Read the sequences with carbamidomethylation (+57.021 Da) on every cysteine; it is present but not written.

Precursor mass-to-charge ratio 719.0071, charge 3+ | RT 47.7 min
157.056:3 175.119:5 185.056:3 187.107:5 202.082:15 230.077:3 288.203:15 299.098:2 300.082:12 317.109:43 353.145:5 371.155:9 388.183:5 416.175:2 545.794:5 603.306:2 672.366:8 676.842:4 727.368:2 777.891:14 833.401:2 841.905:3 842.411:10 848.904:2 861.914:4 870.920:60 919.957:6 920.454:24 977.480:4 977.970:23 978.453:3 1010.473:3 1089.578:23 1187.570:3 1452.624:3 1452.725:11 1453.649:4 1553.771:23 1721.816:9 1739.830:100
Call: SNDVGETTFDFNRPTGELR
Confidence: 0.99
Mods: none | Formula: C91H139N27O34 | Protein match: AA1-like domain-containing protein (SMACR_02739, A0A8S9A2D0) | Protein's organism: Sordaria macrospora | Residues whose order the peaks leave open: S1-N2, T8-D10, F11-R13, P14-E17
Marked peaks: {"y1": 175.12, "b2-NH3": 185.06, "b2": 202.08, "internal ND": 230.08, "y2": 288.20, "b3-H2O": 299.10, "b3-NH3": 300.08, "b3": 317.11, "a4": 388.18, "b4": 416.18, "y6": 672.37, "y14-NH3²⁺": 833.40, "y14²⁺": 841.91, "y15-NH3²⁺": 861.91, "y16²⁺": 919.96, "y17²⁺": 977.48, "y9": 1089.58, "y10-NH3": 1187.57, "y12": 1452.73, "y13": 1553.77, "y15-H2O": 1721.82, "y15": 1739.83}

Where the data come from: In terms of species, the sample is from Sordaria macrospora. Recorded for this sample: strain: R19027 (wild type); genotype: wild type; genome: PRJNA391581; material: mycelium; time: 7 days; medium: BMM liquid medium; method: trypsin digestion, pH 8. The digestion used trypsin.